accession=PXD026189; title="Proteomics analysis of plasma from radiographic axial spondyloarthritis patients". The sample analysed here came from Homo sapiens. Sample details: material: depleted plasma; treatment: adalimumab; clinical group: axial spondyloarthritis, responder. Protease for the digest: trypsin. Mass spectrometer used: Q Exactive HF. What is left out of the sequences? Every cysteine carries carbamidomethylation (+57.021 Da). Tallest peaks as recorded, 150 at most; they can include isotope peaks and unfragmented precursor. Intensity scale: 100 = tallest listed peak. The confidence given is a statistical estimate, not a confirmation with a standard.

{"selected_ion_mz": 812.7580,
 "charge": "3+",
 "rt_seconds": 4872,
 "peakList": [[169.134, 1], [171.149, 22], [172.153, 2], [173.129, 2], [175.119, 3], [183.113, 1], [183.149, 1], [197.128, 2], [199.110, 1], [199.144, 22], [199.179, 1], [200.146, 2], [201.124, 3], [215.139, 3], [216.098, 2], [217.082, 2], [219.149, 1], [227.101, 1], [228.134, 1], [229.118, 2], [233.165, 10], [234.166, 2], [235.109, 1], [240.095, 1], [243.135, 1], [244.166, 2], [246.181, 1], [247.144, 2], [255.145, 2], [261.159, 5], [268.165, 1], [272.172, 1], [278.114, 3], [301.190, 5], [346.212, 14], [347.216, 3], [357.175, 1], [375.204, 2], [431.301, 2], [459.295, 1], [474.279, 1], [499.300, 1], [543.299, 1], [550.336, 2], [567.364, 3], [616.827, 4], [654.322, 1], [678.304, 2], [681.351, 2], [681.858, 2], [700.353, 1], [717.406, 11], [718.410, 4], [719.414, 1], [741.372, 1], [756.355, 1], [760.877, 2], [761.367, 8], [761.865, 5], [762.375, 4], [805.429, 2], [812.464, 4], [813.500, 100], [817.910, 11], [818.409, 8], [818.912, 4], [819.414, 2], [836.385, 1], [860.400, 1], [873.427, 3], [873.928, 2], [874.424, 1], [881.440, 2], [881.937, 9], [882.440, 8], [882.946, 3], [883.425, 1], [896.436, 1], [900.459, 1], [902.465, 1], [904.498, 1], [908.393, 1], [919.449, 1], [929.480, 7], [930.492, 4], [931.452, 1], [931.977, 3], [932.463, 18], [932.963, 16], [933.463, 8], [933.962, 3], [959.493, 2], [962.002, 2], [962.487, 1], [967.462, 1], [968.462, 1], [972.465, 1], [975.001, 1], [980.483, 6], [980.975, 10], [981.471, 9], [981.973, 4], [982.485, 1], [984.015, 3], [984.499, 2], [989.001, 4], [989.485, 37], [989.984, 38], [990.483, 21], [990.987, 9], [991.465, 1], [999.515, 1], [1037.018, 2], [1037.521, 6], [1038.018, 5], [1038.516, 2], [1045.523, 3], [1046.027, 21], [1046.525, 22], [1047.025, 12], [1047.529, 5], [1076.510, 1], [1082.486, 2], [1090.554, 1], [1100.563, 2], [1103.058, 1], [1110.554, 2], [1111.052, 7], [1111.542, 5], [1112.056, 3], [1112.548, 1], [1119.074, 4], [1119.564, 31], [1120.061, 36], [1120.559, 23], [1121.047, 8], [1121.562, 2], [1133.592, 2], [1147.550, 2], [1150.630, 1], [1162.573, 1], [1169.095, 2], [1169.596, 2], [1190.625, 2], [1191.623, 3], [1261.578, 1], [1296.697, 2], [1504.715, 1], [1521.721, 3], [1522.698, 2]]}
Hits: {"VVFLNTQLCQ(+0.98)FRPDAFGGLPR": "confident"}
Mods: deamidation on Q10
Elemental formula: C111H170N30O30S
Precursor error: +4.2 ppm
Explained intensity: 70%
Bonds covered: 16 of 20
Interpreted peaks: a2 171.149, a2 13C 172.153, y1 175.119, b2 199.144, b2 13C 200.146, int. NT 216.098, int. VF-CO 219.149, int. LN 228.134, int. FL-CO 233.165, int. FL-CO 13C 234.166, int. VF 247.144, y2-NH3 255.145, int. FL 261.159, int. GLP 268.165, y2 272.172, b3 346.212, b3 13C 347.216, int. FLN 375.204, a4 431.301, b4 459.295, y5 499.300, y10++ 543.299, y11++ 616.827, y12++ 681.351, y12++ 13C 681.858, y7 717.406, y7 13C 718.410, y7 13C2 719.414, y13++ 761.367, y13++ 13C 761.865, y14++ 817.910, y14++ 13C 818.409, y14++ 13C2 818.912, y14++ 13C3 819.414, y15-NH3++ 873.427, y15-NH3++ 13C 873.928, y15-NH3++ 13C2 874.424, y15++ 881.937, y15++ 13C 882.440, y15++ 13C2 882.946, y9 929.480, y9 13C 930.492, y16++ 932.463, y16++ 13C 932.963, y16++ 13C2 933.463, y16++ 13C3 933.962, y17-H2O++ 980.483, y17-NH3++ 980.975, y17-NH3++ 13C 981.471, y17-NH3++ 13C2 981.973, y17++ 989.485, y17++ 13C 989.984, y17++ 13C2 990.483, y17++ 13C3 990.987, y18-H2O++ 1037.018, y18-NH3++ 1037.521, y18-NH3++ 13C 1038.018, y18-NH3++ 13C2 1038.516, y18++ 1046.027, y18++ 13C 1046.525, y18++ 13C2 1047.025, y18++ 13C3 1047.529, y19-H2O++ 1110.554, y19-NH3++ 1111.052, y19++ 1119.564, y19++ 13C 1120.061, y19++ 13C2 1120.559, y20++ 1169.095, y20++ 13C 1169.596, y13-NH3 1504.715, y13 1521.721